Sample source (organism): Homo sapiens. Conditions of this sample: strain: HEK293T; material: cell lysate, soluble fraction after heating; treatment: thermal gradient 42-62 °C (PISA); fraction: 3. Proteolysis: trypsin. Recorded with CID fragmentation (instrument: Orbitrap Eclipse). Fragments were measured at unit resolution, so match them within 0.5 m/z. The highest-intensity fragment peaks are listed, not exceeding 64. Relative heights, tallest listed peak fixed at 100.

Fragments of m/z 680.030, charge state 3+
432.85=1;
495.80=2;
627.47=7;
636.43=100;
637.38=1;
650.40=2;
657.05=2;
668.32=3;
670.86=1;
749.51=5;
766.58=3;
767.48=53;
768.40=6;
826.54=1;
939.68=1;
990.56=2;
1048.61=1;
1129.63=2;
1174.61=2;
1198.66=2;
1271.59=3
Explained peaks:
ion	m/z
y9 2+	495.80
y12-H2O 2+	627.47
y12 2+	636.43
b3	668.32
b4-H2O	749.51
b4	767.48
b4 isotope	768.40
y9	990.56
b7	1048.61
y11	1174.61
y12	1271.59
Peptide call: (tmtpro)-YLSVPPSPNISTSESR, very likely
Modifications: a TMTpro tag on the N-terminus
Chemical formula: C83[13C]7H145N21[15N]2O30
Intensity explained: 91%
From protein: Death-inducer obliterator 1 (DIDO1, Q9BTC0)
Position in protein: 1024-1039
Protein's organism: Homo sapiens
Observed mass: 2037.068 Da
Residues whose order the peaks leave open: Y1-S3, P6-S7, P8-R16